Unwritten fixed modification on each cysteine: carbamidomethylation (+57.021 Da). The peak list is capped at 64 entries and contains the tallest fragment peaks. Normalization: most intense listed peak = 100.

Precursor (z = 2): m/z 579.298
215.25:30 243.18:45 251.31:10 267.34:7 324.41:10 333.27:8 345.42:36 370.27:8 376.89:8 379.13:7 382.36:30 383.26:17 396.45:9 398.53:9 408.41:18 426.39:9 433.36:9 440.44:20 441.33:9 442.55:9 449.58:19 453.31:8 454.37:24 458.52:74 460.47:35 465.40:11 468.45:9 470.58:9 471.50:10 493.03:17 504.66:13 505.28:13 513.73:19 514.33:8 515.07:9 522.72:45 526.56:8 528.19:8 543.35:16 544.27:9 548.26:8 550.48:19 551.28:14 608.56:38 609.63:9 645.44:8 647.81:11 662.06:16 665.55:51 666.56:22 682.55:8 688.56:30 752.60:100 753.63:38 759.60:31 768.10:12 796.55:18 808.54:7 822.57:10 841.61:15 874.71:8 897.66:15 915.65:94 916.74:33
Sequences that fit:
1) LEYSGPGHGIK (prob. 99%)
Formula: C52H80N14O16
Matched intensity: 49%
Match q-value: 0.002
Observed mass: 1156.581 Da
Specificity: one end was not made by the enzyme
Labelled peaks:
* 215.25 = a2
* 243.18 = b2
* 376.89 = y8^2
* 454.37 = y4
* 458.52 = y9^2
* 465.40 = a4
* 550.48 = b5
* 608.56 = y6
* 609.63 = y6+i
* 665.55 = y7
* 666.56 = y7+i
* 752.60 = y8
* 753.63 = y8+i
* 841.61 = b8
* 897.66 = y9-H2O
* 915.65 = y9
* 916.74 = y9+i

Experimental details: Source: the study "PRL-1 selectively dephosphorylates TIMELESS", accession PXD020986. Species sampled: Drosophila melanogaster. S2 cells transfected with kinases, tagged TIM/PER and PRL-1 or PRL-1 dsRNA; copper induction, MG132 and cycloheximide; immunoprecipitation, SDS-PAGE band excision, in-gel digestion; LTQ Orbitrap Elite phosphosite identification (Proteome Discoverer msf results). Sample details: strain: S2; material: cells, immunoprecipitated gel band. Peptides were produced with trypsin as the protease. The fragmentation method was CID, and the measurements were made on LTQ Orbitrap Elite. Fragment tolerance: 0.5 m/z.